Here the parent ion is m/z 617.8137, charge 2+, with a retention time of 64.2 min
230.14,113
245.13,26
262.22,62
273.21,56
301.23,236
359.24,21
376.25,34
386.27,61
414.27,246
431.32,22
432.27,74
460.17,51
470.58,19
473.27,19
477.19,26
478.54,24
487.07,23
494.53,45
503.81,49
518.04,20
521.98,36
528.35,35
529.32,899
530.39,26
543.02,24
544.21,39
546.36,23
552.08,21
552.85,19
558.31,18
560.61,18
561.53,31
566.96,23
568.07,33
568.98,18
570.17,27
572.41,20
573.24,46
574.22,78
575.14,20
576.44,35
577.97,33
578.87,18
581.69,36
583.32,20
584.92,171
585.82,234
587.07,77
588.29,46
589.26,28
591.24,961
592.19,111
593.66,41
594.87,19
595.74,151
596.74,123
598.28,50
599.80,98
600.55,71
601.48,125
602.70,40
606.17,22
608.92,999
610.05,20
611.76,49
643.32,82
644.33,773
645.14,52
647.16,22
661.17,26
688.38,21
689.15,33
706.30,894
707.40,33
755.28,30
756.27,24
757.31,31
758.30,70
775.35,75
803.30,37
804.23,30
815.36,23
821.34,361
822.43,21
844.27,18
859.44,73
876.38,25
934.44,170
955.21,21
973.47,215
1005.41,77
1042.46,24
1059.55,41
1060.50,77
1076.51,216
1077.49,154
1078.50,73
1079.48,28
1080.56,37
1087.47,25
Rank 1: [+229.1629]-AIN[+0.9840]DNTNSR, probability 99%
Mods: a TMT 6/10/11-plex tag on the N-terminus and deamidation on N3
Intensity explained: 68%
Bond coverage: 8 of 8
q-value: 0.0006
Marked peaks: y4-H2O(2+) = 230.14 | y2-NH3 = 245.13 | y2 = 262.22 | a1 = 273.21 | b1 = 301.23 | y3 = 376.25 | a2 = 386.27 | b2 = 414.27 | y4-NH3 = 460.17 | y4 = 477.19 | b3 = 529.32 | b3+i = 530.39 | y5-H2O = 573.24 | y5-NH3 = 574.22 | y5-NH3+i = 575.14 | y5 = 591.24 | y5+i = 592.19 | precursor-H2O(2+) = 608.92 | b4 = 644.33 | b4+i = 645.14 | y6-H2O = 688.38 | y6 = 706.30 | y6+i = 707.40 | b5 = 758.30 | y7-H2O = 803.30 | y7 = 821.34 | y7+i = 822.43 | b6 = 859.44 | y8 = 934.44 | b7 = 973.47 | b8-H2O = 1042.46 | b8 = 1060.50

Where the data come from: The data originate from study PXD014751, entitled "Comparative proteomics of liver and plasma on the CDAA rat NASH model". The origin of the sample is Rattus norvegicus. Conditions of this sample: strain: Han Wistar (RjHan:WI); time: 12 weeks on diet; diet: CDAA and CSAA animals mixed in one TMT plex. The enzyme used for digestion was trypsin. Note that the data were acquired on Orbitrap Fusion Lumos with CID fragmentation. Low-resolution MS/MS; allow 0.5 m/z on fragment masses.